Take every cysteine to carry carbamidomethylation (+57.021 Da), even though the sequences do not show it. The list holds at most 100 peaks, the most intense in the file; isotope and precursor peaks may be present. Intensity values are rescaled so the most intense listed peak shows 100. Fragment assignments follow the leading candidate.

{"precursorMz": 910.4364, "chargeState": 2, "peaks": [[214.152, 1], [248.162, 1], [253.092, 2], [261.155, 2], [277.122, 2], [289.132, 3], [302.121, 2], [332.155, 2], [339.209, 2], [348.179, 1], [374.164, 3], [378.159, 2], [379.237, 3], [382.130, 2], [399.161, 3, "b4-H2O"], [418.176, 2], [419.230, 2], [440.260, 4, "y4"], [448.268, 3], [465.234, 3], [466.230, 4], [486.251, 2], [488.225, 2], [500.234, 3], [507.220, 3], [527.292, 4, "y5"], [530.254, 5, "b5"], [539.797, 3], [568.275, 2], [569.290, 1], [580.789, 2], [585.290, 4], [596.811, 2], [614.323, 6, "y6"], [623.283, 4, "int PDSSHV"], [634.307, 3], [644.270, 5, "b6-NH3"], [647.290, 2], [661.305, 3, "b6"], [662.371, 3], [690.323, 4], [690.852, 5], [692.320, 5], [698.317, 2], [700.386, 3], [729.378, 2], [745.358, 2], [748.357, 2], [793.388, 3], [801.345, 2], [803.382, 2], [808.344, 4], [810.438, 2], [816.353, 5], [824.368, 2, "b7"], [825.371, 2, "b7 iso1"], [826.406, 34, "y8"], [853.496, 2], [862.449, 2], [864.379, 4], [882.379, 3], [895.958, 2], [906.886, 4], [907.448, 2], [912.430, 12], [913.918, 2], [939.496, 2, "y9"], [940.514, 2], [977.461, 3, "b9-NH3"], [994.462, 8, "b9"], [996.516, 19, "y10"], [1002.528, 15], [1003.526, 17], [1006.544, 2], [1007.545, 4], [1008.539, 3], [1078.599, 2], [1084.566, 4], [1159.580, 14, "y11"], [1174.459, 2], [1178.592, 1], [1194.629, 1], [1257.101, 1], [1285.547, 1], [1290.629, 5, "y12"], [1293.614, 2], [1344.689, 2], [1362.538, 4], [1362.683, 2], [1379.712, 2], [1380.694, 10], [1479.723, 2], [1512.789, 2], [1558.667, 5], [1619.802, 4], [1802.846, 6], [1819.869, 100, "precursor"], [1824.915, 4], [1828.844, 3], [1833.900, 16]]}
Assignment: SNSQLMYGLPDSSHVGK - 0.99
Modified residues: none
Formula: C77H122N22O27S
Intensity explained: 46%
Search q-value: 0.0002
Protein match: Dystroglycan 1 (DAG1, Q14118)
Position in protein: 556-572
Observed mass: 1818.858 Da
Specificity: one end was not made by the enzyme
Order taken from the database: S1-L5, P10-D11, H14-K17

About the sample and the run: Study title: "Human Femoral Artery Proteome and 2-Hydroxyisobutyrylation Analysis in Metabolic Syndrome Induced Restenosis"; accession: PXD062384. The sample was taken from Homo sapiens. The proteins had been digested by trypsin. Spectra from timsTOF Pro. Fragments with a clear isotope pattern were recalculated as singly charged ions.